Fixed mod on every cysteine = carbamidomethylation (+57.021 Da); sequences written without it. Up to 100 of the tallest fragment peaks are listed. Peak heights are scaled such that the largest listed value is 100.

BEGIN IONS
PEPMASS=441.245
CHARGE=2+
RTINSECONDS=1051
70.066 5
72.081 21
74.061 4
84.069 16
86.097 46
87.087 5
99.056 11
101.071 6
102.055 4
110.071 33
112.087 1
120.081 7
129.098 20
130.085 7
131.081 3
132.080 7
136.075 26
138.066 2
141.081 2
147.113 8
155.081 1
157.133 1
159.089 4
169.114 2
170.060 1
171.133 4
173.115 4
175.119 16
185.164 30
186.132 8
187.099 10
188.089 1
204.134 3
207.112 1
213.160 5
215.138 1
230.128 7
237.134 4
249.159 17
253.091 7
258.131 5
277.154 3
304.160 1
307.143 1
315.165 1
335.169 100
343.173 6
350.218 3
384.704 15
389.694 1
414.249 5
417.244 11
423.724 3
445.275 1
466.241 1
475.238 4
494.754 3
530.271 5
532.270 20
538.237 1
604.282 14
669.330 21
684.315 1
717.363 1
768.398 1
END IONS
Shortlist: {"LVHDIER": "toss-up, 50%", "IVHDIER": "toss-up, 50%"}
Neutral mass: 880.475 Da
Matched peaks, assuming the first: 72.081 imm(V), 86.097 imm(L/I), 102.055 imm(E), 110.071 imm(H), 112.087 imm(R-NH3), 175.119 y1, 185.164 a2, 213.160 b2, 237.134 internal-VH, 253.091 internal-HD, 304.160 y2, 335.169 y5^2, 350.218 b3, 384.704 y6^2, 417.244 y3, 532.270 y4, 669.330 y5, 768.398 y6

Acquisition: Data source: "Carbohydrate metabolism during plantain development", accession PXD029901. Taxonomy: Musa AAB Group. Sample conditions: material: fruit pulp; extract: phenol extraction, ammonium acetate precipitation, tryptic digest. Digest: trypsin. The measurements were made on Q Exactive.